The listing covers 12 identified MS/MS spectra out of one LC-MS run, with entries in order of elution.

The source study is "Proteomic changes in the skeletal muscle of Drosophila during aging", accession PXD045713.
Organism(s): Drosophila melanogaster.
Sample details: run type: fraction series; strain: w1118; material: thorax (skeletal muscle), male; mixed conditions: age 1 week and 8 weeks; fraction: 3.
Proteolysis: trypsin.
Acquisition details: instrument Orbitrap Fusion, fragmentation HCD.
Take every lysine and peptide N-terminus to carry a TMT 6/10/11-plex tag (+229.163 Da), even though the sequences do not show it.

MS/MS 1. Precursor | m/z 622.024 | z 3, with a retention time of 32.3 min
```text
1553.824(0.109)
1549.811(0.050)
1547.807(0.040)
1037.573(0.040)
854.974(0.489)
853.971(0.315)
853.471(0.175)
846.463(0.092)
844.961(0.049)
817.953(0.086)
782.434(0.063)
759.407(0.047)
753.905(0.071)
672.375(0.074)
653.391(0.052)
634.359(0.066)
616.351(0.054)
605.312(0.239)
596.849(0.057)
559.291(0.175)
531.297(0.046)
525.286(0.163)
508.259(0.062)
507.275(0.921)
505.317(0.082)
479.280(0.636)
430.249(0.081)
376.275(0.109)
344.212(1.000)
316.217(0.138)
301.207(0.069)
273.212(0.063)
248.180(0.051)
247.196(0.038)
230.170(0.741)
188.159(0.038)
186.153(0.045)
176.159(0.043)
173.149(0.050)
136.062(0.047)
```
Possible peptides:
1. AEEISNKEEK | 99%
Mods: only the fixed ones; Chemical formula: C72[13C]12H141N16[15N]3O27; Taxon: Drosophila melanogaster; Order not shown by the fragments: N6-K7
Peak identities: 230.170: tag ion, 559.291: b3, 376.275: y1, 505.317: y2, 430.249: b2, 672.375: b4, 301.207: b1, 634.359: y3, 782.434: y9^2, 273.212: a1, 596.849: y6^2, 616.351: prec-NH3^3, 653.391: y7^2, 759.407: b5, 531.297: a3

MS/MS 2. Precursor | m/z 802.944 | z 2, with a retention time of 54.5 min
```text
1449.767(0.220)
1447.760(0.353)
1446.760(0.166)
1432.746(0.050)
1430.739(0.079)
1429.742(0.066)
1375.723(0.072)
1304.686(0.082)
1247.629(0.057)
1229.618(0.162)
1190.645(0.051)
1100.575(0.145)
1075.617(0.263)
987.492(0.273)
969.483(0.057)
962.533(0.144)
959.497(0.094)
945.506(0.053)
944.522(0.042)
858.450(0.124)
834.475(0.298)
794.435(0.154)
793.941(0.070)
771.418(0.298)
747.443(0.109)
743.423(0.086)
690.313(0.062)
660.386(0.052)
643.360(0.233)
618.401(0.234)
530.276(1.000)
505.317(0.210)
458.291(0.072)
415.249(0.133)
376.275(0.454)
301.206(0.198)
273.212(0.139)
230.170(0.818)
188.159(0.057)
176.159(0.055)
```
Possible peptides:
1. ANDLQSELEK | 99%
Mods: only the fixed ones; Chemical formula: C63[13C]8H119N15[15N]2O24; Taxon: Drosophila melanogaster; Order not shown by the fragments: none
Peak identities: 530.276: b3, 230.170: tag ion, 376.275: y1, 834.475: y5, 771.418: b5, 987.492: b7, 1075.617: y7, 618.401: y3, 643.360: b4, 505.317: y2, 301.206: b1, 1229.618: b9, 794.435: prec-NH3^2, 1100.575: b8, 962.533: y6, 273.212: a1, 415.249: b2, 858.450: b6, 747.443: y4, 959.497: a7, 743.423: a5, 1304.686: y9, 793.941: prec-H2O^2, 969.483: b7-H2O, 945.506: y6-NH3, 1190.645: y8, 944.522: y6-H2O

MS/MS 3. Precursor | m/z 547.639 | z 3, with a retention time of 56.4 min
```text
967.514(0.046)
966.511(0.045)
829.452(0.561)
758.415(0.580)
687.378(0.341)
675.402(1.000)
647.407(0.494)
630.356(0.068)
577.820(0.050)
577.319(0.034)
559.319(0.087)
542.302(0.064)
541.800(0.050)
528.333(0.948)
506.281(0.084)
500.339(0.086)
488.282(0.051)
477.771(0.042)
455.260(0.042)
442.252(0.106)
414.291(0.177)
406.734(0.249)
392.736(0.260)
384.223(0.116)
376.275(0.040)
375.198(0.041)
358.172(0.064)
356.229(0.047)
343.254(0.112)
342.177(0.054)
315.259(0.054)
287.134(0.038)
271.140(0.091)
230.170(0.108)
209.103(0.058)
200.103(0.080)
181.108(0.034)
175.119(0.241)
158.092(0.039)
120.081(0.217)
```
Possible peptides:
1. LANFHAAGAALAER | 99%
Mods: only the fixed ones; Chemical formula: C70[13C]4H118N21[15N]O20; Order not shown by the fragments: A12-E13
Peak identities: 675.402: b4, 528.333: b3, 758.415: y8, 829.452: y9, 647.407: a4, 687.378: y7, 406.734: b5^2, 175.119: y1, 120.081: imm(F), 414.291: b2, 343.254: b1, 230.170: tag ion, 442.252: b6^2, 271.140: int AAGA, 559.319: y5, 500.339: a3, 506.281: b8^2, 200.103: int AAG, 630.356: y6, 358.172: y3-NH3, 542.302: b9^2 M+1, 209.103: int HA, 315.259: a1, 488.282: y4, 541.800: b9^2, 967.514: y10 M+1, 966.511: y10, 477.771: b7^2, 375.198: y3, 158.092: y1-NH3, 287.134: y2-NH3, 577.319: b10^2, 181.108: int HA-CO

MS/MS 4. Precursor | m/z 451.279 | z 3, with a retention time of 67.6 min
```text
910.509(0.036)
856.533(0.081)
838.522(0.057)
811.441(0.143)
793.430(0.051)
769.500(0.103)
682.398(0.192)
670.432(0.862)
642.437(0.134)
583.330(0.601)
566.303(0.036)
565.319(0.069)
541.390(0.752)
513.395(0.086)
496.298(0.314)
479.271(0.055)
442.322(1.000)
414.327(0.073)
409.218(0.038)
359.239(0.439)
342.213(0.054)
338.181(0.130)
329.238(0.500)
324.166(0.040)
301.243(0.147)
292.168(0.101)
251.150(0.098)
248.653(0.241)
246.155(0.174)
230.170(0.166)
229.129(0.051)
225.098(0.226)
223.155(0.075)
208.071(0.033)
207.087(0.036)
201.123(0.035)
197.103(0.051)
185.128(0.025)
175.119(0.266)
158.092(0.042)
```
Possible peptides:
1. VLVEVSHLAR | 99%
Mods: only the fixed ones; Chemical formula: C58[13C]4H107N16[15N]O16; Taxon: Drosophila melanogaster; Order not shown by the fragments: none
Peak identities: 442.322: b2, 670.432: b4, 541.390: b3, 583.330: y5, 329.238: b1, 359.239: y3, 496.298: y4, 175.119: y1, 248.653: y4^2, 225.098: int SH, 682.398: y6, 246.155: y2, 230.170: tag ion, 301.243: a1, 811.441: y7, 642.437: a4, 338.181: int SHL, 769.500: b5, 292.168: y5^2, 251.150: int HL, 513.395: a3, 856.533: b6, 223.155: int HL-CO, 414.327: a2, 565.319: y5-H2O, 838.522: b6-H2O, 479.271: y4-NH3, 342.213: y3-NH3, 229.129: y2-NH3, 793.430: y7-H2O, 197.103: int SH-CO, 158.092: y1-NH3, 324.166: int VSH, 409.218: int SHLA, 566.303: y5-NH3, 910.509: y8, 207.087: int SH-H2O, 185.128: int LA

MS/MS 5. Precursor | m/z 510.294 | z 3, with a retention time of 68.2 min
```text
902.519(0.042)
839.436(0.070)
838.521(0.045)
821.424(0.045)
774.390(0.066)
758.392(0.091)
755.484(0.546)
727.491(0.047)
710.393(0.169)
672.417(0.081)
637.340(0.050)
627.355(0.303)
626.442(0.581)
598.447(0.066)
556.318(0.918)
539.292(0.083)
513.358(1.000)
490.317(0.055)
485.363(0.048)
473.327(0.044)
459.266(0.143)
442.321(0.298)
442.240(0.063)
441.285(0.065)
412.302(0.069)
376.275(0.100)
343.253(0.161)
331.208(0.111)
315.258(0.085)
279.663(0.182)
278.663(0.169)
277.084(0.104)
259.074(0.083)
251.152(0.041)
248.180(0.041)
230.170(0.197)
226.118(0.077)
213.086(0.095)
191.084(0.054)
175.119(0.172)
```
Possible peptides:
1. IVALEM(+15.99)APQGVR | 99%
Mods: oxidation on M6; Chemical formula: C64[13C]4H118N17[15N]O19S; Order not shown by the fragments: G10-V11
Peak identities: 513.358: b3, 556.318: y5, 626.442: b4, 755.484: b5, 627.355: y6, 442.321: b2, 230.170: tag ion, 175.119: y1, 278.663: y5^2, 710.393: y7-CH4SO, 343.253: b1, 459.266: y4, 331.208: y3, 277.084: int EM(+15.99), 315.258: a1, 539.292: y5-NH3, 259.074: int EM(+15.99)-H2O, 226.118: int PQ, 839.436: y8-CH4SO, 774.390: y7, 598.447: a4, 442.240: y4-NH3, 485.363: a3, 727.491: a5, 838.521: b6-CH4SO, 902.519: b6

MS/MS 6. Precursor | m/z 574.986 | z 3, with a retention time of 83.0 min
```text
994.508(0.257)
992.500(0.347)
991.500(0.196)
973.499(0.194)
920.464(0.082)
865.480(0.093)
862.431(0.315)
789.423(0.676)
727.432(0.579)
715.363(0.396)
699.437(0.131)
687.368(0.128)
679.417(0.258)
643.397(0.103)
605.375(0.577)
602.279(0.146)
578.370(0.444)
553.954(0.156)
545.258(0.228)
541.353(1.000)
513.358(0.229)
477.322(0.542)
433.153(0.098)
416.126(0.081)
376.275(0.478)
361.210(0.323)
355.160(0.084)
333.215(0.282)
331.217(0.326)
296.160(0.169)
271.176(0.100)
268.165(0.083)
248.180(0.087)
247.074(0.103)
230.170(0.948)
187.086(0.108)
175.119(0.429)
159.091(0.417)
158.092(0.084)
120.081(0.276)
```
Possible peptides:
1. TPIWMDATTTK | 99%
Mods: only the fixed ones; Chemical formula: C72[13C]8H129N15[15N]2O22S; Taxon: Drosophila melanogaster; Order not shown by the fragments: P2-I3
Peak identities: 541.353: b3, 230.170: tag ion, 727.432: b4, 477.322: y2, 376.275: y1, 578.370: y3, 159.091: imm(W), 331.217: b1, 679.417: y4, 513.358: a3, 973.499: b6, 699.437: a4, 433.153: int WMD, 865.480: y6

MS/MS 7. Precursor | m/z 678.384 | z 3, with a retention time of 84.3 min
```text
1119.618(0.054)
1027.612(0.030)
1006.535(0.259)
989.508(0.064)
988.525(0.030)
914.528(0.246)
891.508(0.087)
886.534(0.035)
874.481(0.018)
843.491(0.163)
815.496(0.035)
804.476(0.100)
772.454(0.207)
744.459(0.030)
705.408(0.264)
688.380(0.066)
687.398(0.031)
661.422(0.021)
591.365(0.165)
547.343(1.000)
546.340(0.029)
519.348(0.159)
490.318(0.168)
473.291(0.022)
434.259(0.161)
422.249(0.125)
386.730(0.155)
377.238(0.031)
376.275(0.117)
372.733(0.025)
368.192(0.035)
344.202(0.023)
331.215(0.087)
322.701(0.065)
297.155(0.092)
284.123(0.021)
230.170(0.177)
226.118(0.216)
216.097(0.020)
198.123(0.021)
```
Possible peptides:
1. FGIPQAAIDSVNTNK | 99%
Mods: only the fixed ones; Chemical formula: C85[13C]8H151N21[15N]2O27; Taxon: Drosophila melanogaster; Order not shown by the fragments: P4-Q5
Peak identities: 547.343: b3, 705.408: y4, 1006.535: y7, 914.528: b7, 226.118: int PQ, 772.454: b5, 230.170: tag ion, 490.318: y2, 591.365: y3, 843.491: b6, 434.259: b2, 519.348: a3, 376.275: y1, 804.476: y5, 297.155: int PQA, 891.508: y6, 688.380: y4-NH3, 989.508: y7-NH3, 1119.618: y8, 368.192: int PQAA, 815.496: a6, 886.534: a7, 687.398: y4-H2O, 377.238: b1, 1027.612: b8, 988.525: y7-H2O, 744.459: a5, 344.202: y4-H2O^2, 473.291: y2-NH3, 198.123: int PQ-CO, 216.097: int NT, 874.481: y6-NH3

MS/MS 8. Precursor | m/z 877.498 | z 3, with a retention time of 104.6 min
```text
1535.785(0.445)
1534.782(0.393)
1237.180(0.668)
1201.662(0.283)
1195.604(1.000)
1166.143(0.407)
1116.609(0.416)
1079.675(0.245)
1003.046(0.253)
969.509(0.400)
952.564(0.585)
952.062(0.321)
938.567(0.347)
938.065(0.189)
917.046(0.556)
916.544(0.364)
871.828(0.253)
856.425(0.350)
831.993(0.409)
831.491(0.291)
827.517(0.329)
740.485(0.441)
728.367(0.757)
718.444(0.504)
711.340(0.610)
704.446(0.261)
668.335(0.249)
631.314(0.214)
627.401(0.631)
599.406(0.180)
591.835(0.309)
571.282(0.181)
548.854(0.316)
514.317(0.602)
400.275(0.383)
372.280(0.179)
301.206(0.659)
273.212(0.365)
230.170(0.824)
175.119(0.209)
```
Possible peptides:
1. AVNIISIRPLEPELGAPPGTGSGR | 99%
Mods: only the fixed ones; Chemical formula: C113[13C]4H197N32[15N]O35; Taxon: Drosophila melanogaster; Order not shown by the fragments: I7-R8, P9-E11, P12-E13, P18-G23
Peak identities: 1195.604: y13, 230.170: tag ion, 728.367: y8, 301.206: b1, 627.401: b4, 711.340: y8-NH3, 514.317: b3, 952.564: b16^2 M+1, 917.046: b15^2 M+1, 718.444: b11^2, 1535.785: y16 M+1, 740.485: b5, 831.993: b13^2 M+1, 969.509: y11, 1534.782: y16, 400.275: b2, 273.212: a1, 916.544: b15^2, 856.425: y10, 827.517: b6, 952.062: b16^2, 548.854: b8^2, 831.491: b13^2, 871.828: prec-NH3^3, 1079.675: b8-NH3, 631.314: y7, 175.119: y1, 599.406: a4, 372.280: a2

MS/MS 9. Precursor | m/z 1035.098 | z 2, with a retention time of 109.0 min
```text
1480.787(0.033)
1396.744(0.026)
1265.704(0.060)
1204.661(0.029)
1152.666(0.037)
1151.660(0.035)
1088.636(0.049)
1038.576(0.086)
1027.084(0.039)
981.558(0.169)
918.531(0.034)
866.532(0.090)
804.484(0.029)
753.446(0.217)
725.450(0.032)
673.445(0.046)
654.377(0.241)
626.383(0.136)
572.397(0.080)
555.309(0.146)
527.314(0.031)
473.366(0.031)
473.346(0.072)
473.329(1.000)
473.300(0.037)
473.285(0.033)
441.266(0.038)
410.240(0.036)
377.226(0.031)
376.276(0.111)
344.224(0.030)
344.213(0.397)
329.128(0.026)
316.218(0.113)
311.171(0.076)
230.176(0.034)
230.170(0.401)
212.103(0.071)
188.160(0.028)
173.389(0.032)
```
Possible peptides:
1. NPNVVLDGLNMTVPK | 99%
Mods: only the fixed ones; Chemical formula: C86[13C]8H159N21[15N]2O26S; Taxon: Drosophila melanogaster; Order not shown by the fragments: none
Peak identities: 473.329: y2, 230.170: tag ion, 344.213: b1, 654.377: b4, 753.446: b5, 981.558: b7, 555.309: b3, 626.383: a4, 316.218: a1, 376.276: y1, 866.532: b6, 1038.576: b8, 572.397: y3, 311.171: int PNV, 212.103: int PN, 1265.704: b10, 1088.636: y8, 673.445: y4, 441.266: b2, 1152.666: b9 M+1, 410.240: int PNVV, 1151.660: b9, 918.531: y6, 725.450: a5, 527.314: a3, 804.484: y5, 1396.744: b11

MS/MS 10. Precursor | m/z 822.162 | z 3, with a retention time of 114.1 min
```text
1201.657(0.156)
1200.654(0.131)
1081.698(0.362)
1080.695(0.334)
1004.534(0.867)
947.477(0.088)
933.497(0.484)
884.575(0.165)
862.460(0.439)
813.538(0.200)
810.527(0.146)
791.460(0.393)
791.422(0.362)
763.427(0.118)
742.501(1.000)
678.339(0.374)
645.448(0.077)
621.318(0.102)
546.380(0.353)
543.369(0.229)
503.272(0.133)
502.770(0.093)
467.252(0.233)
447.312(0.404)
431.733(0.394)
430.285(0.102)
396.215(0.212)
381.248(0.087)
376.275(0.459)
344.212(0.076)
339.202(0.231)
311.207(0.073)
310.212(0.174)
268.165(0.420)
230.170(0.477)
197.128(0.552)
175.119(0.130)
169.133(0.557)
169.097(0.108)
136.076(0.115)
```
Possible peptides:
1. NYNGIAAAPVIAPVAAPVVAK | 99%
Mods: only the fixed ones; Chemical formula: C109[13C]8H192N26[15N]2O29; Order not shown by the fragments: Y2-N3, P9-V10, I11-A12, P13-V14
Peak identities: 742.501: y5, 1004.534: b8, 169.133: int PV-CO, 197.128: int PV, 933.497: b7, 230.170: tag ion, 376.275: y1, 862.460: b6, 268.165: int APV, 447.312: y2, 678.339: b4, 791.422: b5, 1081.698: y9 M+1, 546.380: y3, 1080.695: y9, 339.202: int AAPV, 813.538: y6, 310.212: int PVI, 884.575: y7, 1201.657: b10 M+1, 1200.654: b10, 763.427: a5, 136.076: imm(Y), 169.097: int AP, 621.318: b3, 430.285: y2-NH3, 381.248: int APVI, 645.448: y4, 344.212: b1

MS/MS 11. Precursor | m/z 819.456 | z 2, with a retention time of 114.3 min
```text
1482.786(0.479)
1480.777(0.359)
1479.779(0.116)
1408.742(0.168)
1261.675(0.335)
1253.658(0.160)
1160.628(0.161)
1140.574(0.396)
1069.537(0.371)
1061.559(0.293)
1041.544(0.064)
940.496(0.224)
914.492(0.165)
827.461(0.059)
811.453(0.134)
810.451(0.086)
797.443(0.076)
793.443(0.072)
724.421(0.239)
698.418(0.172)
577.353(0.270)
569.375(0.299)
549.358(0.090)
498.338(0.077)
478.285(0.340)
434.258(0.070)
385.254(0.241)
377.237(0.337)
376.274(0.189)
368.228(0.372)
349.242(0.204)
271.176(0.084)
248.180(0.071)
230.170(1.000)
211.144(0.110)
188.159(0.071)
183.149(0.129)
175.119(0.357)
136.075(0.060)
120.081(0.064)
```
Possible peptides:
1. FTVFSEEALPLR | 99%
Mods: only the fixed ones; Chemical formula: C74[13C]4H121N16[15N]O21; Taxon: Drosophila melanogaster; Order not shown by the fragments: P10-L11
Peak identities: 230.170: tag ion, 1140.574: b8, 368.228: y3-NH3, 1069.537: b7, 175.119: y1, 478.285: b2, 377.237: b1, 1261.675: y11, 569.375: y5, 1061.559: y9, 577.353: b3, 385.254: y3, 724.421: b4, 940.496: b6, 349.242: a1, 698.418: y6, 914.492: y8, 1160.628: y10, 1253.658: b9, 811.453: b5, 183.149: int LP-CO, 211.144: int LP, 549.358: a3, 810.451: prec-H2O^2, 271.176: y2-NH3, 498.338: y4, 793.443: b5-H2O, 120.081: imm(F), 1041.544: a7, 827.461: y7

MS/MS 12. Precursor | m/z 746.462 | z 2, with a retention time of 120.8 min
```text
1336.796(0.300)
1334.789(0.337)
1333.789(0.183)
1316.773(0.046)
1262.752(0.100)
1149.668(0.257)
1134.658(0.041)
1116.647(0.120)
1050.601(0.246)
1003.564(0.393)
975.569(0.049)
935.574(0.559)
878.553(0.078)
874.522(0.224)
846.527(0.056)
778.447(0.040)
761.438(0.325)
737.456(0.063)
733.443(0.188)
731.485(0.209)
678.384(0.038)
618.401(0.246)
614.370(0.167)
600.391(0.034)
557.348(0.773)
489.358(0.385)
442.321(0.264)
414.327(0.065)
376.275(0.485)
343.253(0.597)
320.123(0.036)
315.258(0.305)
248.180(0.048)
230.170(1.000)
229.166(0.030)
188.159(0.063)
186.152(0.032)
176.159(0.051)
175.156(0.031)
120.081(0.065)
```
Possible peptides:
1. LVDGFLELK | 99%
Mods: only the fixed ones; Chemical formula: C65[13C]8H120N12[15N]2O18; Order not shown by the fragments: none
Peak identities: 230.170: tag ion, 557.348: b3, 343.253: b1, 935.574: y6, 376.275: y1, 1003.564: b7, 489.358: y2, 761.438: b5, 315.258: a1, 442.321: b2, 1149.668: y8, 1050.601: y7, 618.401: y3, 874.522: b6, 731.485: y4, 733.443: a5, 614.370: b4, 1116.647: b8, 878.553: y5, 414.327: a2, 120.081: imm(F), 737.456: prec-H2O^2, 846.527: a6, 975.569: a7, 320.123: int DGF, 600.391: y3-H2O